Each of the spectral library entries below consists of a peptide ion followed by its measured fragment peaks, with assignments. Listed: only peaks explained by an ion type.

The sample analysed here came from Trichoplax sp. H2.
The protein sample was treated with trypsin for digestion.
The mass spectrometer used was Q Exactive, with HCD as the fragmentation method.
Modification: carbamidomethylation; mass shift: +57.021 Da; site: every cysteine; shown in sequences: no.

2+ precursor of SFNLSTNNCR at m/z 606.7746
86.097	67	imm L/I
87.056	69	imm N
120.081	52	imm F
133.043	18	imm C(cam)
158.092	9	y1-NH3
175.119	76	y1
207.113	100	a2
235.106	31	b2
349.150	13	b3
664.277	16	y5
751.314	69	y6
864.400	11	y7
978.441	16	y8
Assignment confidence: confident, 99%